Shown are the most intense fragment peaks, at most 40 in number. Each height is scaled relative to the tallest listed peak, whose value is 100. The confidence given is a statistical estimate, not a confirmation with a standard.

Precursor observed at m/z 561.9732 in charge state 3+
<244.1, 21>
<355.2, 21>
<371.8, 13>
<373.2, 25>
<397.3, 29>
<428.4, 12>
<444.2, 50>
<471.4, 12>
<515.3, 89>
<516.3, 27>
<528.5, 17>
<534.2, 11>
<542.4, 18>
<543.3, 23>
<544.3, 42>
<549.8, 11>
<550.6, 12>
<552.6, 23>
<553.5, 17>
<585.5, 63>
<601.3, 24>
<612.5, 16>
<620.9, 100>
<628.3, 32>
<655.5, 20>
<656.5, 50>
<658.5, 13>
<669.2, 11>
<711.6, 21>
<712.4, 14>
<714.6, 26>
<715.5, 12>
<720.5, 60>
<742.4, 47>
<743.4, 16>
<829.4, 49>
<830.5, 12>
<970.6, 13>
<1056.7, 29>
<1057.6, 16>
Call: MIAGQ(+0.98)VLDINLAAEPK (0.85) / anything else (0.15)
Mods: deamidation on Q5
Elemental formula: C74H126N18O24S
Matched intensity: 70%
Cleavages seen: 9 of 15
Precursor neutral mass: 1682.898 Da
Order taken from the database: M1-I2, A3-V6, A13-E14, P15-K16
Peak identities: 244.1 = y2; 355.2 = b4-H2O or y3-H2O; 371.8 = y7 2+; 373.2 = y3 or b4; 428.4 = y8 2+; 444.2 = y4; 515.3 = y5; 516.3 = y5 13C; 542.4 = y10 2+; 585.5 = b11 2+; 601.3 = b6; 620.9 = b12 2+; 628.3 = y6; 656.5 = y12 2+ or b13 2+; 720.5 = y14 2+; 742.4 = y7; 743.4 = y7 13C; 829.4 = b8; 830.5 = b8 13C; 970.6 = y9; 1056.7 = b10; 1057.6 = b10 13C

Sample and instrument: The sample originates from Homo sapiens. Conditions of this sample: strain: HEK293T; material: cells; treatment: bait: MALAT1-targeting guide RNA; method: CARPID proximity labelling, LC-MS/MS. The digest was prepared with trypsin. Fragment tolerance: 0.5 m/z.